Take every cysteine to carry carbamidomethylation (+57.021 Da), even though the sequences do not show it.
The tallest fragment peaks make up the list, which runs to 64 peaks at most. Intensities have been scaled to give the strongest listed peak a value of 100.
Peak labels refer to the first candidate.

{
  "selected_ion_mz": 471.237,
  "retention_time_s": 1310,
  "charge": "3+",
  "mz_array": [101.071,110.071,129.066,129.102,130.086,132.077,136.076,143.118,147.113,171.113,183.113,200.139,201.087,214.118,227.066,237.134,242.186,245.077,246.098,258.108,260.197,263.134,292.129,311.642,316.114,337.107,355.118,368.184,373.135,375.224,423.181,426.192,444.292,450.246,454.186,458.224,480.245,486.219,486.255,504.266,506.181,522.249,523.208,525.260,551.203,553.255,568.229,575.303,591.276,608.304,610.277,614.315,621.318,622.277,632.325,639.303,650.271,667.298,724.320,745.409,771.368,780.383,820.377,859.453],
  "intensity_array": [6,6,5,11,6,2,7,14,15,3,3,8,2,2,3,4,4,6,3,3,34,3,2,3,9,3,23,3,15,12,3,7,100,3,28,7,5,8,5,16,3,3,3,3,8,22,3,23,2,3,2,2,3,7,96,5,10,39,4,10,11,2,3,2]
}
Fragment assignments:
mz,ion
147.113,y1
260.197,y2
375.224,y3
504.266,y4
575.303,y5
632.325,y6
745.409,y7
859.453,y8
355.118,b3
454.186,b4
553.255,b5
667.298,b6
780.383,b7
129.102,y1-H2O
130.086,y1-NH3
242.186,y2-H2O
486.255,y4-H2O
614.315,y6-H2O
337.107,b3-H2O
650.271,b6-NH3
820.377,b8-NH3
426.192,a4
525.260,a5
639.303,a6
101.071,int. GA-CO
129.066,int. GA
143.118,int. IG-CO
171.113,int. IG
201.087,int. AE
214.118,int. VN
227.066,int. ED-H2O
237.134,int. HV
245.077,int. ED
258.108,int. GAE
316.114,int. AED
373.135,int. GAED
450.246,int. HVVN
110.071,imm(H)
Suggested sequence: GCHVVNIGAEDLK (0.99)
Modified residues: only the fixed ones
Formula: C59H98N18O20S
Share of listed intensity explained: 69%
Measured neutral mass: 1410.689 Da

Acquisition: Derived from Homo sapiens. Sample conditions: clinical group: histologically normal; time: adult; material: monocytes; extract: basic reversed-phase peptide fractionation; method: basic reversed-phase fractionation, LTQ Orbitrap Velos; fraction: 17. MS/MS fragmentation: HCD.